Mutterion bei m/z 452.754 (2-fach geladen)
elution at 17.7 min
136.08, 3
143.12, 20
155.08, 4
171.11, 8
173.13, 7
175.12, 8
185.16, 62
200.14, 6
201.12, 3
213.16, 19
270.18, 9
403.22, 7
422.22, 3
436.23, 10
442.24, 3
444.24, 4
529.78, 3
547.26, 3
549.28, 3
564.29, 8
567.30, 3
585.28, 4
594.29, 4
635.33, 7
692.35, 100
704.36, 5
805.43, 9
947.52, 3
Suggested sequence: VLGAQFNR (confidence 0.99)
Mods: none | Molecular formula: C40H65N13O11 | Theoretical neutral mass: 903.4926 Da | Share of listed intensity explained: 84% | Measured neutral mass: 903.493 Da | Order not shown by the fragments: F6-N7
Explained peaks: internal-LG-CO = 143.12; internal-LG = 171.11; y1 = 175.12; a2 = 185.16; b2 = 213.16; b3 = 270.18; y7++ = 403.22; y3 = 436.23; precursor-NH3++ = 444.24; y4-NH3 = 547.26; y4 = 564.29; y5 = 635.33; y6 = 692.35; y7 = 805.43

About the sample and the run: The sample: material: biological traces on historical clothing; extract: SDS-PAGE single band, trypsin digest. Digestion: trypsin. MS/MS acquired on Orbitrap Astral.